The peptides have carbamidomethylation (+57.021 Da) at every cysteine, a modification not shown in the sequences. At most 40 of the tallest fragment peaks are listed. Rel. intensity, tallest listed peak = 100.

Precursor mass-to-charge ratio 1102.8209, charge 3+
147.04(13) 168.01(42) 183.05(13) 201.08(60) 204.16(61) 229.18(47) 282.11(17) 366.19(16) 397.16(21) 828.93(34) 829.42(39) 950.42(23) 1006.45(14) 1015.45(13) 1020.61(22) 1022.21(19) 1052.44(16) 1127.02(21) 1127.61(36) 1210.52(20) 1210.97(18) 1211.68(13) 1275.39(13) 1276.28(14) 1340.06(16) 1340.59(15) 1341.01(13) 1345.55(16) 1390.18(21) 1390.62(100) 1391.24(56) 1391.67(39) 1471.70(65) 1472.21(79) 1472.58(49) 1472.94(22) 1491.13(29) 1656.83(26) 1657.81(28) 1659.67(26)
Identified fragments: {"147.04": "y1", "1020.61": "y9", "1656.83": "y14", "828.93": "y14++", "950.42": "y17++", "1015.45": "y18++", "1210.52": "y21++", "1275.39": "y22++", "1390.18": "y24++", "229.18": "b2", "397.16": "b4-H2O", "201.08": "a2", "1006.45": "y18-NH3++ or y18-H2O++", "1657.81": "y14 isotope"}
What it could be:
- EVVSLTEECCAEGADPTCYDTRTSELSVK (prob. 0.90)
Modifications: only the fixed ones; Chemical formula: C134H216N36O55S3; Calculated mass: 3305.4374 Da; Precursor mass error: +1.1 ppm; Matched intensity: 29%; Backbone bonds with an ion: 9 of 28; Organism: Mus musculus; Precursor neutral mass: 3305.441 Da; Order not fixed by the main ion series: E1-V2, V3-L5, T6-E7, C9-A11, G13-D15, P16-D20, T21-V28

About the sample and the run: Source organism: Mus musculus. Digestion protease: trypsin. The fragment scans are low resolution (about ±0.5 m/z).